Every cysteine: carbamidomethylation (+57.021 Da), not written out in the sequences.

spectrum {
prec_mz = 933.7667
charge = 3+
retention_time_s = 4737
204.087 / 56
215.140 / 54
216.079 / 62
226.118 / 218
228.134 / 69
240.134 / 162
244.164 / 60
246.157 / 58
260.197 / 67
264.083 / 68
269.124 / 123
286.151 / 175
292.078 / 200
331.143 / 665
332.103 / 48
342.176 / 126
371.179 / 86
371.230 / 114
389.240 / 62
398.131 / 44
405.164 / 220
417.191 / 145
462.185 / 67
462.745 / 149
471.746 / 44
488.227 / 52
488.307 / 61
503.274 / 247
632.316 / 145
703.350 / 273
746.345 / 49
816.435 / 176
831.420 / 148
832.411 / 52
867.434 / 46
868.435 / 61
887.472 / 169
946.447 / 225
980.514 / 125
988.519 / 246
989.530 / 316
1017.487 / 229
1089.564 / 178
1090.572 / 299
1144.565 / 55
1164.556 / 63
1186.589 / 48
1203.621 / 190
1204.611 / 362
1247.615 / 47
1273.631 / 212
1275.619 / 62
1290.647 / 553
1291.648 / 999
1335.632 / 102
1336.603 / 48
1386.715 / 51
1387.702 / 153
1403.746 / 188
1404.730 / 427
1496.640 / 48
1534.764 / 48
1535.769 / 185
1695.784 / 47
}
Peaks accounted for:
1017.49: y9+
946.45: y8+
286.15: b2+
831.42: y7+
417.19: b3+
269.12: b2-NH3+
371.23: y3-H2O+
1335.63: y12+
260.20: y2+
1164.56: y10+
389.24: y3+
488.31: y4+
488.23: b4+
Possible sequences:
1. NK[Carbamyl]MAQFSLNLNCGNFADNNDVELK [possible, 40%]

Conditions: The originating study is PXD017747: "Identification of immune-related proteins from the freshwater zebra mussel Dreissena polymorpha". The sample material stems from Dreissena polymorpha. The protease used was trypsin. Instrument for these spectra: Q Exactive HF.